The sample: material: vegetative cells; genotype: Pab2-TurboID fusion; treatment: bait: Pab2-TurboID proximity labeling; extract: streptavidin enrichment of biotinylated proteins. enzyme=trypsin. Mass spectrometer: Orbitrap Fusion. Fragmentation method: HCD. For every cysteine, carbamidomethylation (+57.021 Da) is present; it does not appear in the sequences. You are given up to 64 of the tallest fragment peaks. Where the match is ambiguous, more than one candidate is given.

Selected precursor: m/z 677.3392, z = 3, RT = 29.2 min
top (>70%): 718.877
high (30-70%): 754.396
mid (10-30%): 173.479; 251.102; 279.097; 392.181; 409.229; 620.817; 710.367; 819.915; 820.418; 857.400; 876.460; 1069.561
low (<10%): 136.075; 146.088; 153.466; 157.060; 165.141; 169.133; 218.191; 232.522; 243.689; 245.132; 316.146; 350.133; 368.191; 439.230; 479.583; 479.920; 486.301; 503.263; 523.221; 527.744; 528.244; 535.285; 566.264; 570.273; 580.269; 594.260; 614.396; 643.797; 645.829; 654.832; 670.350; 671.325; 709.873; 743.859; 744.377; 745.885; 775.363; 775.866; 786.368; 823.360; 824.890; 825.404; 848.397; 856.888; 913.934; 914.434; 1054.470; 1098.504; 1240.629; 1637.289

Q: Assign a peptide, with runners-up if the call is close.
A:
#1 DYLMAPVGNPDGADKPNKK | very high

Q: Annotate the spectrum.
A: 136.075 [Imm-Y]; 245.132 [int(LM)]; 251.102 [a_2]; 279.097 [b_2]; 368.191 [int(PVGN)]; 392.181 [b_3]; 486.301 [y_4]; 523.221 [b_4]; 535.285 [y_10²⁺]; 566.264 [a_5]; 580.269 [int(PVGNPD)]; 594.260 [b_5]; 614.396 [y_5]; 620.817 [y_12²⁺]; 670.350 [y_13²⁺]; 709.873 [y_14-H2O²⁺]; 710.367 [y_14-NH3²⁺]; 718.877 [y_14²⁺]; 745.885 [y_15-NH3²⁺]; 754.396 [y_15²⁺]; 819.915 [y_16²⁺]; 820.418 [y_16²⁺ isotope]; 876.460 [y_17²⁺]; 1069.561 [y_10]; 1240.629 [y_12]

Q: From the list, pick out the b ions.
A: b2, b3, b4 and b5.

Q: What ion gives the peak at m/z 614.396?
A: The signal at m/z 614.396 corresponds to y_5, namely the last 5 residues (KPNKK), charge 1+.

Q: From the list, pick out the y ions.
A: y4, y5, y10, y12, y13, y14, y15, y16 and y17.

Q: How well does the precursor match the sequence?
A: The m/z should be 677.3386 in theory, so the error is +0.9 ppm.